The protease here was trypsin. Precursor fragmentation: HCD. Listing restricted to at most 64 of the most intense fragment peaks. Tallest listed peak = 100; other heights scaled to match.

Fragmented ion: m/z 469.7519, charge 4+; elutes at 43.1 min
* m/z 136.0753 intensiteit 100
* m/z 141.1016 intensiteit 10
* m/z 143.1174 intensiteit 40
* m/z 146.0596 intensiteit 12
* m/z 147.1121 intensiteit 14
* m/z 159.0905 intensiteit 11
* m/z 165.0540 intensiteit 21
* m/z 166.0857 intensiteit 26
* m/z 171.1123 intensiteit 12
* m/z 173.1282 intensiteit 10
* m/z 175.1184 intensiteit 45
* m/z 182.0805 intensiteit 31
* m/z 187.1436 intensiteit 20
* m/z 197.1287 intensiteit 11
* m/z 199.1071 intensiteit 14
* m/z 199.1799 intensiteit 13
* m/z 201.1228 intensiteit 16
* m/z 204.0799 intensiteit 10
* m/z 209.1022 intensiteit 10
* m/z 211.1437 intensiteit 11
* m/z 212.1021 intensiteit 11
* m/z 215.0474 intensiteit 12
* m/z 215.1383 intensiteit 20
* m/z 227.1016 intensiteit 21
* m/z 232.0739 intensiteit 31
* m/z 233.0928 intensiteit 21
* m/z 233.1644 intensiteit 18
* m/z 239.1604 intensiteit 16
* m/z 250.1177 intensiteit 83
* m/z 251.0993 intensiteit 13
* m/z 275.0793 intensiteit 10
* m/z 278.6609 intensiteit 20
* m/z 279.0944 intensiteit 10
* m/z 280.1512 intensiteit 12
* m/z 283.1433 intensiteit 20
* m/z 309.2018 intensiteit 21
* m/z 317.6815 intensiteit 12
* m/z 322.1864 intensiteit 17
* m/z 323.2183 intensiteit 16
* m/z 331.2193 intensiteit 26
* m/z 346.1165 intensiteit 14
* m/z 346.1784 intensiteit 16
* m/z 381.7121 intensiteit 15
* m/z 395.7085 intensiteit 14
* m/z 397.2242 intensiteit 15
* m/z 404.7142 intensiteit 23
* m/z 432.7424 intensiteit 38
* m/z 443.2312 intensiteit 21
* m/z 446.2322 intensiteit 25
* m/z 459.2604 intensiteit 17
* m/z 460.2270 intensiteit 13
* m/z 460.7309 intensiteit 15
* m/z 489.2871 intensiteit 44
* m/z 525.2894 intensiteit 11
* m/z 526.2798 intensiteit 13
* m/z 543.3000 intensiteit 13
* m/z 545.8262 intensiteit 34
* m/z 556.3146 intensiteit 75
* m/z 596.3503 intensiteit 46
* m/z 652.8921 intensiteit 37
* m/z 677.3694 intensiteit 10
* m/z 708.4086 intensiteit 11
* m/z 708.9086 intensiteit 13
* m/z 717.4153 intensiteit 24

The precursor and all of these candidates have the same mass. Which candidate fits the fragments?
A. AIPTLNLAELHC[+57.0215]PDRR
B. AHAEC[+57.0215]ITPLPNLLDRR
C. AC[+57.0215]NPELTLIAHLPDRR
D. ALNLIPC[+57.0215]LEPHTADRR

(C)
Ion matches (b and y): 3 for A, 3 for B, 12 for C and 2 for D.

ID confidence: 0.99
Identified fragments:
  175.1184 y1
  204.0799 a2
  232.0739 b2
  322.1864 internal-IAH
  331.2193 y2
  346.1165 b3
  397.2242 y6++
  432.7424 y7++
  489.2871 y8++
  525.2894 y4-H2O
  543.3000 y4
  545.8262 y9++
  596.3503 y10++
  652.8921 y11++
  708.4086 y12-H2O++
  708.9086 y12-H2O++ iso1
  717.4153 y12++